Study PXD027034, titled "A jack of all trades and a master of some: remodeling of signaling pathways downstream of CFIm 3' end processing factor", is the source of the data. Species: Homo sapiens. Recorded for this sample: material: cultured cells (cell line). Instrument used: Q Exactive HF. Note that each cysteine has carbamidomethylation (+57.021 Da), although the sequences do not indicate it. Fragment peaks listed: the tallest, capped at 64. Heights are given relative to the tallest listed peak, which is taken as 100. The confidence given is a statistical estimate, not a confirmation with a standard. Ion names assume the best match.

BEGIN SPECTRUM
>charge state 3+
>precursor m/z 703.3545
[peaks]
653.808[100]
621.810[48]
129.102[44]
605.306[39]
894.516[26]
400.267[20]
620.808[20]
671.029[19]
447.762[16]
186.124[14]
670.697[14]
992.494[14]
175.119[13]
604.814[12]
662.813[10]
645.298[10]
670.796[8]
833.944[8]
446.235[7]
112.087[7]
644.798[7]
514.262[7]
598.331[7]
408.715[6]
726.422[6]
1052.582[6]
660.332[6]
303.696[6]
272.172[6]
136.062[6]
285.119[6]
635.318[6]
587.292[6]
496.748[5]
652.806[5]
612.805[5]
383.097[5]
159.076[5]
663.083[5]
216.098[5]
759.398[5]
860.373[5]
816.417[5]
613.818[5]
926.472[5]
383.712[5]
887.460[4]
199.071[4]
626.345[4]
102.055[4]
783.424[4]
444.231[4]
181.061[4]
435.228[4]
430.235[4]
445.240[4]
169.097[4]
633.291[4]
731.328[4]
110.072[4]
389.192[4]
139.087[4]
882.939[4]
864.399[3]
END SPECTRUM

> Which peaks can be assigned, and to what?
400.27 -> y3 +PRK; 992.49 -> y8; 496.75 -> y8^2; 882.94 -> y17^2; 159.08 -> b2 +AS; 216.10 -> b3 +G; 445.24 -> b5 +KT; 660.33 -> b7 +SQ; 759.40 -> b8 +V; 816.42 -> b9 +G; 408.72 -> b9^2; 887.46 -> b10 +A; 444.23 -> b10^2; 129.10 -> y1-H2O; 598.33 -> y5-H3PO4; 726.42 -> y6-H3PO4; 894.52 -> y8-H3PO4; 447.76 -> y8-H3PO4^2; 1052.58 -> y10-H3PO4; 626.35 -> y13-H3PO4^2; 783.42 -> y16-H3PO4^2; 833.94 -> y17-H3PO4^2; 514.26 -> b6-H2O; 435.23 -> b10-H2O^2; 670.70 -> parent-H3PO4^3; 102.06 -> immonium E; 112.09 -> immonium R-NH3; 671.03 -> parent-H3PO4^3 isotope

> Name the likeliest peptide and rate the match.
ASGKTSQVGAASAPAKES[+79.9663]PRK
Estimated confidence: 99%

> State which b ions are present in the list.
b2, b3, b5, b7, b8, b9 and b10.

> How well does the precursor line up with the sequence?
By calculation the m/z is 703.3547, which means an error of -0.3 ppm.